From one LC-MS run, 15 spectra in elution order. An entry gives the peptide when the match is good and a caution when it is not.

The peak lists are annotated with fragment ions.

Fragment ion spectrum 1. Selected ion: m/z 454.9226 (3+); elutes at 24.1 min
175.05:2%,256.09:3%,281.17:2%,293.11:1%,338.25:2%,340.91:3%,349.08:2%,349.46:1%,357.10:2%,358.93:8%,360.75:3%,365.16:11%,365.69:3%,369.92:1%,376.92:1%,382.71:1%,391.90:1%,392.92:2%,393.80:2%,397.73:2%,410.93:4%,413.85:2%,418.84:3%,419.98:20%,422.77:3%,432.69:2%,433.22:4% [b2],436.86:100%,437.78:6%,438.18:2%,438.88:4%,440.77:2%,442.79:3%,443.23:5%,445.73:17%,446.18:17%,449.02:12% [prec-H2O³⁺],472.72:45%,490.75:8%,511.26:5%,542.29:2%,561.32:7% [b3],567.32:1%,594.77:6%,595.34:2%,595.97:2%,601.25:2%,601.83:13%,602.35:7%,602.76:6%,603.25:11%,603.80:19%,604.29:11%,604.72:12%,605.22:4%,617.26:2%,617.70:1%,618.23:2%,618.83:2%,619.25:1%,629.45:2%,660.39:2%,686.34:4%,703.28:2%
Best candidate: [+304.2071]-GAQVGSGGNRR (possible)

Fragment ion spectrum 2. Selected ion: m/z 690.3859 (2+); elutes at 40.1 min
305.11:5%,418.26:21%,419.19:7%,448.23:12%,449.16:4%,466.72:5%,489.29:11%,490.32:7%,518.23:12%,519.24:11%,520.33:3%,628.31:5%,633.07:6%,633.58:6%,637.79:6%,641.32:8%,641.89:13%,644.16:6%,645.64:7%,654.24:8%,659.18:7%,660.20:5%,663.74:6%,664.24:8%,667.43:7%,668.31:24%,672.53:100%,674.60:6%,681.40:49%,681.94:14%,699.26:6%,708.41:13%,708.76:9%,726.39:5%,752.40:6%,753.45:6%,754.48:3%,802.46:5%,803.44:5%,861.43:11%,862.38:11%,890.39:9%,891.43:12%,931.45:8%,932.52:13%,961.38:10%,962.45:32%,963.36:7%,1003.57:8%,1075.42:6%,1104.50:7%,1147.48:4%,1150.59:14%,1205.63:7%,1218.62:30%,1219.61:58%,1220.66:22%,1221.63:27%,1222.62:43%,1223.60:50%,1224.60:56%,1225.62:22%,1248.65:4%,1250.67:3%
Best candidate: not identified

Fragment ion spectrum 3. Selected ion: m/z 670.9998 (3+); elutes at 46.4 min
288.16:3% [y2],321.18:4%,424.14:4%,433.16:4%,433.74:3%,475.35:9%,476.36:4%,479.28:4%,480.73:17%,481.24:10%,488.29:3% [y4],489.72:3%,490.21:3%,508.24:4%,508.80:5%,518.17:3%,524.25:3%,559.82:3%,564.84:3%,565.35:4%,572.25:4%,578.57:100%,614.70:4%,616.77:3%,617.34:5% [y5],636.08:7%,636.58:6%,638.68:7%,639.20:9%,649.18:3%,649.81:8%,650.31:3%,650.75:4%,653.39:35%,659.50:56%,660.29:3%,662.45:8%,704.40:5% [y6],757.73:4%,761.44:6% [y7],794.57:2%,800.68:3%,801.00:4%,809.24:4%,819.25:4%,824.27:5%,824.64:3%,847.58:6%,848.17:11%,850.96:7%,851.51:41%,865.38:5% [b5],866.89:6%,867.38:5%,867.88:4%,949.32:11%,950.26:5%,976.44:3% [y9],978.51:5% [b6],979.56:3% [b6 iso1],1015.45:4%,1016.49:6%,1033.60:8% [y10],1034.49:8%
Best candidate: [+304.2071]-NC[+57.0215]QGTIGTNGSEAELR (probable)
Error: +0.7 ppm
Source protein: Lipoprotein (KY5_6127, A0A291QI75)

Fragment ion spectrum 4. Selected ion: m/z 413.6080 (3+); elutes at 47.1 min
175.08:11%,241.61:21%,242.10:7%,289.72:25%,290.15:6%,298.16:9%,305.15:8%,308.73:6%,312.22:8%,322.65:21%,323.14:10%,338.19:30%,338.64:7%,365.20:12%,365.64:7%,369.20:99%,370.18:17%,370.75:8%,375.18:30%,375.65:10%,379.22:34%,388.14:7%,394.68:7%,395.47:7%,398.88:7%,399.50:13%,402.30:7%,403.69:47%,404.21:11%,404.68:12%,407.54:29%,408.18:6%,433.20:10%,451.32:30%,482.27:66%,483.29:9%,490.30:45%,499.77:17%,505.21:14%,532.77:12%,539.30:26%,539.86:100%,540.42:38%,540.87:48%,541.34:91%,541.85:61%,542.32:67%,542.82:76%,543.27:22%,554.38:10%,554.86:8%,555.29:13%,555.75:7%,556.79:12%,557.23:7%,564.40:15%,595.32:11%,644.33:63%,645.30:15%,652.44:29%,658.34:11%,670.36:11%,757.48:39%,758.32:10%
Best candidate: no confident match

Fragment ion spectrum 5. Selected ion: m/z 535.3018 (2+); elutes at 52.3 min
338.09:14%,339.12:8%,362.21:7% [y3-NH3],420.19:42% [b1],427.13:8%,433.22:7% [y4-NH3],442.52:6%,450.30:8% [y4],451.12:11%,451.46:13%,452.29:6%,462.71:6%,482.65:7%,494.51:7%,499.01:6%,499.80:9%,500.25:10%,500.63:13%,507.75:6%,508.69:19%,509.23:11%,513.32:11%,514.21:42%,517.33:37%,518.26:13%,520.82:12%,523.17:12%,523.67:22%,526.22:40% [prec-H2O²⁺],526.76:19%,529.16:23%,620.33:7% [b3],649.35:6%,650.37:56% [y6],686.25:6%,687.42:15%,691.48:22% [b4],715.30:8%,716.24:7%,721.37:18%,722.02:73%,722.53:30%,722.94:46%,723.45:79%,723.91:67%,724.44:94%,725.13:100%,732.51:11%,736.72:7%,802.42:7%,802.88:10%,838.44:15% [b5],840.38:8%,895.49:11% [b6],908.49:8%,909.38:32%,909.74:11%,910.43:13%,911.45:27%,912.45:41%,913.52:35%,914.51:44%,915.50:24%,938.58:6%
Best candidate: [+304.2071]-DTVAFGR (likely)

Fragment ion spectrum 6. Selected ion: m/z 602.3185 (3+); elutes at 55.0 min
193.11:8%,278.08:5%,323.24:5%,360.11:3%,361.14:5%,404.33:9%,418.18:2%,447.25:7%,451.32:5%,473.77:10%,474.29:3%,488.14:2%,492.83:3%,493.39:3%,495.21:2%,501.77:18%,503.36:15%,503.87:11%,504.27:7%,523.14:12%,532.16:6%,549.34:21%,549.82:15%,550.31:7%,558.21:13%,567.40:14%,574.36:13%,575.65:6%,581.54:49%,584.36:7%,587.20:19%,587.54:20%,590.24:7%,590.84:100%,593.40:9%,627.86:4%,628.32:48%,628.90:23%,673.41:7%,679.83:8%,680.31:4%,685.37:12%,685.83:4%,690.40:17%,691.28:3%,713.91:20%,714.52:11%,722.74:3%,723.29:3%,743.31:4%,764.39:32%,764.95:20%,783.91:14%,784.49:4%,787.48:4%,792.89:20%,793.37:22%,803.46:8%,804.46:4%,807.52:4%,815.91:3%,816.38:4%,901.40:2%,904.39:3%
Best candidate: none found

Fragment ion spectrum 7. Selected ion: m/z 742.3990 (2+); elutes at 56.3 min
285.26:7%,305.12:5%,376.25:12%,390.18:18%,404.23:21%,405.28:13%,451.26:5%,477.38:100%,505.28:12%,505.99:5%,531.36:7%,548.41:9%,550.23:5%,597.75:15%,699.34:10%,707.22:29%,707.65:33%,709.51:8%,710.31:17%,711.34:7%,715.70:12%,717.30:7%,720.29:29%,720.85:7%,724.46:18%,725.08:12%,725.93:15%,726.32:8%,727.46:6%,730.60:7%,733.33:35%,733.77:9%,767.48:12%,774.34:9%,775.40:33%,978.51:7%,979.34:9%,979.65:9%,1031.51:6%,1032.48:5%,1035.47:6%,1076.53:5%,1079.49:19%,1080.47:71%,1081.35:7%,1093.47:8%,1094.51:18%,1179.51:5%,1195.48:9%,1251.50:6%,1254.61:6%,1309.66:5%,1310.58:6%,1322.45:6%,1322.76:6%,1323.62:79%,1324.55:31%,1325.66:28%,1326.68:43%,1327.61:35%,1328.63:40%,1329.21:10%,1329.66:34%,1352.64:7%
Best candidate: no peptide assigned

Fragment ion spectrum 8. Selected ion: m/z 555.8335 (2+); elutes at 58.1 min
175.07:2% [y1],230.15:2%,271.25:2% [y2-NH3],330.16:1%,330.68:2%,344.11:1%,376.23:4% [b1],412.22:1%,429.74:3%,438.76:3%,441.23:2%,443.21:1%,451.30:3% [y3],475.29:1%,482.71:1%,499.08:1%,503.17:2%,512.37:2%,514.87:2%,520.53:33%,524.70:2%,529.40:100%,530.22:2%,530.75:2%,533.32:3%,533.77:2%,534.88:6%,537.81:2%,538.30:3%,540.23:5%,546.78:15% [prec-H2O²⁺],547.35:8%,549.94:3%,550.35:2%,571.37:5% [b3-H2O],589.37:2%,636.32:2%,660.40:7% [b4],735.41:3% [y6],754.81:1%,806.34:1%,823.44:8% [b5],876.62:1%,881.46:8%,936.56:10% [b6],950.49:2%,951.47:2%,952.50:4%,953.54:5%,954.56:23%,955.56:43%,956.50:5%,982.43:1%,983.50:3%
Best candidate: [+304.2071]-AVNAYLR (probable)
Error: +0.6 ppm
Source protein: Acylhydrolase (KY5_6656c, A0A291QJN2)

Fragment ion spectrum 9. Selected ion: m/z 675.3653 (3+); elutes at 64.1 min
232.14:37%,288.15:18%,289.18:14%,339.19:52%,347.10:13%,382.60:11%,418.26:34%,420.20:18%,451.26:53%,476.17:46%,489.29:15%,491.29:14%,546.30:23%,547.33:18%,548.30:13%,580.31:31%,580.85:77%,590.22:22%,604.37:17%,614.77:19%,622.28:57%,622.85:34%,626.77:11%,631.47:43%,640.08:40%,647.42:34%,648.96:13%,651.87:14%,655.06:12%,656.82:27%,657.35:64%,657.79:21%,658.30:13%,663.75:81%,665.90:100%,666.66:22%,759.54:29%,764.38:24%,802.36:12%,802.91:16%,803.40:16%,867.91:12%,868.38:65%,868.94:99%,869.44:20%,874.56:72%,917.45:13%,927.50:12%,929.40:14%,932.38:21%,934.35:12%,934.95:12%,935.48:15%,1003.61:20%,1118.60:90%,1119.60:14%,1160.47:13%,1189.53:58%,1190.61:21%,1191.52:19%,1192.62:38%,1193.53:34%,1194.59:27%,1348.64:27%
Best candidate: none found

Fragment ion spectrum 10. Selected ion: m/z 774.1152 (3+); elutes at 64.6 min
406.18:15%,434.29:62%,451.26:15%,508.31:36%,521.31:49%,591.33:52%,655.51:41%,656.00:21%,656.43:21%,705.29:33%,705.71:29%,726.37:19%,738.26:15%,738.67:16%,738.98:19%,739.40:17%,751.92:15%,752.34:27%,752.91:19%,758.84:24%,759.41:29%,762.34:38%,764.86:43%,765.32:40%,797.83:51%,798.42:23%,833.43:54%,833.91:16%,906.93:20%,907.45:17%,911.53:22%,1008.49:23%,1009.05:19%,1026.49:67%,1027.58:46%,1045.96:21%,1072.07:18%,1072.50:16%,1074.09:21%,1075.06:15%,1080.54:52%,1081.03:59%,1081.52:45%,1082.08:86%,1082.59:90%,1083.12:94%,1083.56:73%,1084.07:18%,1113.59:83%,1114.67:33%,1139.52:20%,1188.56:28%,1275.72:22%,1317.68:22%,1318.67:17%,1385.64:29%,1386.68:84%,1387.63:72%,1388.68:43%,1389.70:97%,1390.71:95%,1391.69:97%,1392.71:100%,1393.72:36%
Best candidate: unknown

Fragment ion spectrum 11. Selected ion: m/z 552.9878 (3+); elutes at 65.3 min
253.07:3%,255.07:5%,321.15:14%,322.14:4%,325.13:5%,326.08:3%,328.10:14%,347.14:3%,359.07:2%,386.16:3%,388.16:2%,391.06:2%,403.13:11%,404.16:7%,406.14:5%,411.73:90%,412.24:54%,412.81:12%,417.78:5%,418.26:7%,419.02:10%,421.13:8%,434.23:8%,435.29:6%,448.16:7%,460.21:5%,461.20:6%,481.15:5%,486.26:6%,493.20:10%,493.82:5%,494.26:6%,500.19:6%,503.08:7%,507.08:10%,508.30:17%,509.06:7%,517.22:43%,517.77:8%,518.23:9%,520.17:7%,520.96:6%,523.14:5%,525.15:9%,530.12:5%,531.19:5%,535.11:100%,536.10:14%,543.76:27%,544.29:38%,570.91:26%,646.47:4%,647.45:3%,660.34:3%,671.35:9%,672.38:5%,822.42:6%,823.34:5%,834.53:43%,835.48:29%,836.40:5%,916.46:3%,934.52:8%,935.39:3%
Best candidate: no reliable match

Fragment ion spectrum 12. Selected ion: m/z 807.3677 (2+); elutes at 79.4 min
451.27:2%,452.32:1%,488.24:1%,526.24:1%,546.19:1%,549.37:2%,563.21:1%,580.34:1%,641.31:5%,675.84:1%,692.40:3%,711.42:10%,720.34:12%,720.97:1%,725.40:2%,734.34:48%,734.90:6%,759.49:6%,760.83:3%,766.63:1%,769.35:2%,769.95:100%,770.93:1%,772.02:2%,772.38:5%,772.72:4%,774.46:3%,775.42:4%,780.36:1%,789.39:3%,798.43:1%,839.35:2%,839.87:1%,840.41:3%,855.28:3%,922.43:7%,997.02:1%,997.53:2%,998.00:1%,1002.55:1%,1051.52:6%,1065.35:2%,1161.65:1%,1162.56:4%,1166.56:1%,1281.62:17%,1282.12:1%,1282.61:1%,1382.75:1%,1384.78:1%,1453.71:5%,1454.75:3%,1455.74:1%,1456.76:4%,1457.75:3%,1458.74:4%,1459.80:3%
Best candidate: no confident match

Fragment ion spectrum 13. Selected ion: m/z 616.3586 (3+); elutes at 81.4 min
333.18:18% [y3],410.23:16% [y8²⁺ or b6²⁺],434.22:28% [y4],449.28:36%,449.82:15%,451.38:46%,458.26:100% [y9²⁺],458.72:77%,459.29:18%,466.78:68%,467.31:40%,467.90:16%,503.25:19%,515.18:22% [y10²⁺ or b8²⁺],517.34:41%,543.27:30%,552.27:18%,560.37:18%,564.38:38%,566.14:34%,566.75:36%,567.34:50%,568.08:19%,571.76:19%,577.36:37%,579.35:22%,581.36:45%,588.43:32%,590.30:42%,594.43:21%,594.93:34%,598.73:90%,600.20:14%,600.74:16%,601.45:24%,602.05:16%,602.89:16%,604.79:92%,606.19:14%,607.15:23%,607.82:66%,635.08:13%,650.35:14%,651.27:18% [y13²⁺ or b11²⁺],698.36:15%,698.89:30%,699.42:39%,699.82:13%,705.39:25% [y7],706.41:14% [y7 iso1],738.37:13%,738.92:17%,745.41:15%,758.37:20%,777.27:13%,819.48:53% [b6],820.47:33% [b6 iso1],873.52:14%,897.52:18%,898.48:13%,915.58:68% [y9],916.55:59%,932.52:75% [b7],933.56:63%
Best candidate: [+304.2071]-LGAGTDIPLGTLTTGR (probable)
Error: +3.0 ppm
Source protein: Siderophore biosynthesis non-ribosomal peptide synthetase modules (KY5_0493, A0A291Q199)

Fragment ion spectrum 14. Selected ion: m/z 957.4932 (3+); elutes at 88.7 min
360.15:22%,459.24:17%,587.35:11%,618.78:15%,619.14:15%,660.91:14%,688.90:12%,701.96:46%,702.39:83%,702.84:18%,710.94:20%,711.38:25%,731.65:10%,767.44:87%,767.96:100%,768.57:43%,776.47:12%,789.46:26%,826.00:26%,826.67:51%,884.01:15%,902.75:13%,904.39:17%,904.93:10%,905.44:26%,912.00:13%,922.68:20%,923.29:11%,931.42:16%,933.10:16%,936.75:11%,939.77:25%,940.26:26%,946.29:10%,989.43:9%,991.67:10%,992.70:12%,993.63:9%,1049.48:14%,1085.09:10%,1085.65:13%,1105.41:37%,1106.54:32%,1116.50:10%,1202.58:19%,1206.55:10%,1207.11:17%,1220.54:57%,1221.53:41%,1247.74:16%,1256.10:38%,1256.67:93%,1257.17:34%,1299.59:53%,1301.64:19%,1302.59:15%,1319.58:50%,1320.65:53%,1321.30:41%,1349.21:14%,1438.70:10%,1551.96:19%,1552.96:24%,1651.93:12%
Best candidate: not identified

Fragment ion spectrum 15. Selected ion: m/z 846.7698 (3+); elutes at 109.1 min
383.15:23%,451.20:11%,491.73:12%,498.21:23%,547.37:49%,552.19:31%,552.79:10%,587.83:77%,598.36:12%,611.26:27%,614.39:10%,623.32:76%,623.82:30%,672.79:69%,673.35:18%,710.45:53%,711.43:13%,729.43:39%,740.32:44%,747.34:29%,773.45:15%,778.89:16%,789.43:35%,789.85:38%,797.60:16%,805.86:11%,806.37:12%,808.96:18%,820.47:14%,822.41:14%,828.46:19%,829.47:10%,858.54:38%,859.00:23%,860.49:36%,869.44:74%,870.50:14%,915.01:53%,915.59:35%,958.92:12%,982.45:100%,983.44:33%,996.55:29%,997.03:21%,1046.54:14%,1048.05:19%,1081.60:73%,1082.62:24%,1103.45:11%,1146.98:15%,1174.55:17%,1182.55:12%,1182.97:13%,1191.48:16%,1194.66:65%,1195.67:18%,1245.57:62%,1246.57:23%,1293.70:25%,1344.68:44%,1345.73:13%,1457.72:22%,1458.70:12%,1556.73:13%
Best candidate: none found

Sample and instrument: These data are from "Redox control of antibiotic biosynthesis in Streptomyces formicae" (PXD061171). In terms of species, the sample is from Streptomyces formicae. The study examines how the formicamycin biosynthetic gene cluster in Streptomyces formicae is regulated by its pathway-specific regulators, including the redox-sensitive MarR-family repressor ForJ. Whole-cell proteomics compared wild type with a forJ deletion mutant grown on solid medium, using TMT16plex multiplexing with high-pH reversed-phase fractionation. The digest was prepared with trypsin. Run on Orbitrap Eclipse, fragmented with CID. Fragment masses are of low resolution, good to about 0.5 m/z.